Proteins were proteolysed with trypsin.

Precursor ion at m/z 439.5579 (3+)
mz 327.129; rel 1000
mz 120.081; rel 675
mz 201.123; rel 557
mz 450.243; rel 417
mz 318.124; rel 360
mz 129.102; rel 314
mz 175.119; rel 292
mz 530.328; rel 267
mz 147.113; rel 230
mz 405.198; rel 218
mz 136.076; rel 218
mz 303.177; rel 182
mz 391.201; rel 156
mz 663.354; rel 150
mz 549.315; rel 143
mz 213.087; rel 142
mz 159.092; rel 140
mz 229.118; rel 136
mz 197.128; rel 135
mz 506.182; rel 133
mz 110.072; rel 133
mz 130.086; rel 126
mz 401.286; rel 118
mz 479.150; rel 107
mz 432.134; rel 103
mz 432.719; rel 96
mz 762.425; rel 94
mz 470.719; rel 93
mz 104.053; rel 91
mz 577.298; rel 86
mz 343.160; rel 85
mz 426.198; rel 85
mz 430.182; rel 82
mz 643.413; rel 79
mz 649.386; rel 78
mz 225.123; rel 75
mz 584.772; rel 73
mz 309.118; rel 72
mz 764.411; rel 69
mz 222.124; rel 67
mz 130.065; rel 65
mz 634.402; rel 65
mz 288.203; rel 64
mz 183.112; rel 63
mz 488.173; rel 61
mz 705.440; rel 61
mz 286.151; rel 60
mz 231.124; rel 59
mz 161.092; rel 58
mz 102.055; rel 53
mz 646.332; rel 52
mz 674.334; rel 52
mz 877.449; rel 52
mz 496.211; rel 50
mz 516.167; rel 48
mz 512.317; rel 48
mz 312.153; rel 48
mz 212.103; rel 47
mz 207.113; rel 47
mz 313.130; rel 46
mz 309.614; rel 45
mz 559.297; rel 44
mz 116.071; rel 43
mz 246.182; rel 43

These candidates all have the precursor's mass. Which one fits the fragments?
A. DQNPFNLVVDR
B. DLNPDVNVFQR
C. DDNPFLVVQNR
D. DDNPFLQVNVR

B. Count of matched b and y ions: 1 for A, 9 for B, 1 for C and 1 for D.

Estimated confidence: 99%
Fragment annotation:
- imm(F), 120.081
- y(1), 175.119
- a(2), 201.123
- b(2), 229.118
- y(2)-NH3, 286.151
- y(2), 303.177
- PDV internal, 312.153
- NPD internal, 327.129
- b(3), 343.160
- NPDV internal, 426.198
- y(3), 450.243
- y(4), 549.315
- y(5)-NH3, 646.332
- y(5), 663.354
- y(6), 762.425
- y(7), 877.449